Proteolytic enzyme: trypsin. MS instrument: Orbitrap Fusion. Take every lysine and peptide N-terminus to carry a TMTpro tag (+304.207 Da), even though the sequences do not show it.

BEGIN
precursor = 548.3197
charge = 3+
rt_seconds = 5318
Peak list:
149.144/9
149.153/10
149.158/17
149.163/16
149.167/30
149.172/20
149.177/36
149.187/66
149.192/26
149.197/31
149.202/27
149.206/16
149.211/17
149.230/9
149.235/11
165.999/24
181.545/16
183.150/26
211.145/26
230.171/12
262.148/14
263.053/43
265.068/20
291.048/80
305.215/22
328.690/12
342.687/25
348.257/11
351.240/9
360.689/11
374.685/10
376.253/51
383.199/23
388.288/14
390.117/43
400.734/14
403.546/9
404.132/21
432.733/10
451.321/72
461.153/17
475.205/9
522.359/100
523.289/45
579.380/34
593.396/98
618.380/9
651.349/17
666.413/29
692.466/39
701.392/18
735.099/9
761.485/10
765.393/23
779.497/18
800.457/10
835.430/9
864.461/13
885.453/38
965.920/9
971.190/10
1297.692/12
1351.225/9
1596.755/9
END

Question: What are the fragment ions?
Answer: 522.359 (y2 +KA); 579.380 (y3 +G); 666.413 (y4 +S); 779.497 (y5 +L); 376.253 (b1 +A); 523.289 (b2 +M[Oxidation]); 651.349 (b3 +Q); 765.393 (b4 +N); 864.461 (b5 +V); 761.485 (y5-18); 701.392 (b4-64); 800.457 (b5-64); 348.257 (a1); 305.215 (whole tag)

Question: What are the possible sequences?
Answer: AM[Oxidation]QNVLSGKA
Certainty: very strong
Other contenders: none close

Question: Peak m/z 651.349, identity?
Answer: m/z 651.349 is labelled b3, which refers to the first 3 residues (AMQ), charge 1+.

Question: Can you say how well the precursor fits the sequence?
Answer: Error in ppm: +0.2 (calculated m/z 548.3196).